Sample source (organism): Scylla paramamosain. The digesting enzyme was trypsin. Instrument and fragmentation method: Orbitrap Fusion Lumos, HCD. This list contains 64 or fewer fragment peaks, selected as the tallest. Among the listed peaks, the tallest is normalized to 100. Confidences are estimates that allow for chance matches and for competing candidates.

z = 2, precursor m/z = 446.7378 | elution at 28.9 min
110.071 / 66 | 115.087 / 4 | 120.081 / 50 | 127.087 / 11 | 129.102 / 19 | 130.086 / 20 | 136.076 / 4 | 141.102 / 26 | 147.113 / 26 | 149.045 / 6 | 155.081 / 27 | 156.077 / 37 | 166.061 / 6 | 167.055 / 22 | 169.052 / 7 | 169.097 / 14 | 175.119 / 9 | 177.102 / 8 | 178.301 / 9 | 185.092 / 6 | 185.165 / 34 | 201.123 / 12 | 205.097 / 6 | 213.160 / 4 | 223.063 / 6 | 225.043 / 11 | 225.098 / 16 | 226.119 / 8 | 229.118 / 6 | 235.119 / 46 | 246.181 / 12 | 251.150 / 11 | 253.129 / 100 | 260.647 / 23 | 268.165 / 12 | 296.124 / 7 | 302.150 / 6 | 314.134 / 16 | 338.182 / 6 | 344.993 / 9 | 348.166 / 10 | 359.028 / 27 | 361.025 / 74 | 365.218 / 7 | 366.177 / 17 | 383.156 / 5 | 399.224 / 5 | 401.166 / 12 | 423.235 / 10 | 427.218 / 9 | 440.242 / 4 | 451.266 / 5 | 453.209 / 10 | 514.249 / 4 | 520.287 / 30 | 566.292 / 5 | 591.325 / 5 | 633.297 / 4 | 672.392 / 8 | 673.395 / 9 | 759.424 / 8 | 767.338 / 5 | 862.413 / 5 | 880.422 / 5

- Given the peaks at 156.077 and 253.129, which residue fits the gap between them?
  Peak-to-peak difference 97.052; matches proline (P), residue mass 97.053.

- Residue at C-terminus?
  Residue: histidine (H).

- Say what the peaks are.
  110.071 H immonium; 120.081 F immonium; 156.077 y1; 177.102 a2; 205.097 b2; 226.119 internal-GPA; 235.119 y2-H2O; 253.129 y2; 260.647 y5²⁺; 268.165 internal-PGL; 302.150 b3; 365.218 internal-PGLP; 423.235 y4; 520.287 y5; 591.325 y6

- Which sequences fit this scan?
  1) FGPAPGLPH (almost certain, 99%)

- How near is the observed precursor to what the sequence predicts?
  The theoretical value, m/z 446.7374, yields a relative error of +0.9 ppm.

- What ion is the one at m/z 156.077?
  The peak at m/z 156.077 is y1: the last residue (H), charge 1+.